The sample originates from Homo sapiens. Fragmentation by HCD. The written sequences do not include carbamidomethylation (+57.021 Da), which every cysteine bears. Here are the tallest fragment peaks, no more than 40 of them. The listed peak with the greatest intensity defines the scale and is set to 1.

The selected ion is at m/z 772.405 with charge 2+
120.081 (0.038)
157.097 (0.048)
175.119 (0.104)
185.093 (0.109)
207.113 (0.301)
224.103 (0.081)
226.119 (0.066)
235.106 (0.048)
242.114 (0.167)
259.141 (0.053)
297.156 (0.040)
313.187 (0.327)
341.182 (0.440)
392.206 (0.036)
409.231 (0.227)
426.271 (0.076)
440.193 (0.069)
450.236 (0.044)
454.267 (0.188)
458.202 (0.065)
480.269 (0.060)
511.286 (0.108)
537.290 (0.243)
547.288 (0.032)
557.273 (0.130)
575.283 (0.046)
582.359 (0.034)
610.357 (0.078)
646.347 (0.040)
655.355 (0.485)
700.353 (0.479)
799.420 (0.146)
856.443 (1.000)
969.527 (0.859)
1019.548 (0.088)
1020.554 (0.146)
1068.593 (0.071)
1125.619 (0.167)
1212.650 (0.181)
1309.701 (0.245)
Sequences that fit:
#1 SFPSGVIGVYGAPHR, near certain
Modified residues: none; Theoretical neutral mass: 1542.7943 Da; Bonds covered: 12 of 14; Order not shown by the fragments: S1-F2, P13-H14
Annotation: 175.119 = y1; 409.231 = y3; 480.269 = y4; 537.290 = y5; 700.353 = y6; 799.420 = y7; 856.443 = y8; 969.527 = y9; 1068.593 = y10; 1125.619 = y11; 1212.650 = y12; 1309.701 = y13; 655.355 = y13^2+; 235.106 = b2; 575.283 = b6; 392.206 = y3-17; 646.347 = y13-18^2+; 458.202 = b5-18; 557.273 = b6-18; 207.113 = a2; 547.288 = a6; 157.097 = int GV; 185.093 = int PS; 224.103 = int PSG-18; 226.119 = int GAP; 242.114 = int PSG; 341.182 = int PSGV; 454.267 = int PSGVI; 511.286 = int PSGVIG; 120.081 = imm F